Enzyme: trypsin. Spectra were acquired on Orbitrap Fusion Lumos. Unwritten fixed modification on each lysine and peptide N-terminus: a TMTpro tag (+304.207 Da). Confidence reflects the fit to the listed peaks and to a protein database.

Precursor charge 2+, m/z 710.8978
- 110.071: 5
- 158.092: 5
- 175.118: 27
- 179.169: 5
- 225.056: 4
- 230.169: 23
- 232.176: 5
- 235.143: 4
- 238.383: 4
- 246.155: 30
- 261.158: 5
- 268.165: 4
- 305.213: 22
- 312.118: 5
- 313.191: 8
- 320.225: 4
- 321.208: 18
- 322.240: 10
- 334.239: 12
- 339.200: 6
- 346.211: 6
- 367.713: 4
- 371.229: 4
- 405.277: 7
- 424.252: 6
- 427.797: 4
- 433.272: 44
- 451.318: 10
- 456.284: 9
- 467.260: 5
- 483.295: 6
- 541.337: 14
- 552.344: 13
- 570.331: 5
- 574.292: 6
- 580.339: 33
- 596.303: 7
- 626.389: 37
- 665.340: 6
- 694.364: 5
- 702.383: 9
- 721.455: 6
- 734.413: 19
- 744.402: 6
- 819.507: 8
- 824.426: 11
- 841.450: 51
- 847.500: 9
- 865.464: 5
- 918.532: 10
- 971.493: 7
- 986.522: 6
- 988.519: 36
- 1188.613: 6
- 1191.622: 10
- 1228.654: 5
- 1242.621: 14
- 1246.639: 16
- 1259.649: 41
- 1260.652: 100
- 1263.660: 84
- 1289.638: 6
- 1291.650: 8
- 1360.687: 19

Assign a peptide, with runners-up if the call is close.
* QFPGLAQEAR - 99%

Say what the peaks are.
y8+ at 841.45 | b1+ at 433.27 | y9+ at 988.52 | b2+ at 580.34 | y2+ at 246.16 | y1+ at 175.12 | intact tag at 305.21 | b4+ at 734.41 | a2+ at 552.34 | y8-NH3+ at 824.43 | b6+ at 918.53 | b5+ at 847.50 | precursor-NH3++ at 702.38 | a5+ at 819.51 | y9-NH3+ at 971.49 | int(PGLAQE) at 596.30 | a1+ at 405.28 | int(PGLA) at 339.20 | y7+ at 744.40 | y5+ at 574.29 | int(PGLAQ) at 467.26 | y1-NH3+ at 158.09 | b9-H2O+ at 1228.65 | int(PGL) at 268.17

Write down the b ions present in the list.
b1, b2, b4, b5 and b6.

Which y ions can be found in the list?
y1, y2, y5, y7, y8 and y9.

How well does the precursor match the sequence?
Since the calculated m/z is 710.8970, the error works out to +1.1 ppm.

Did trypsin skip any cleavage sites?
None.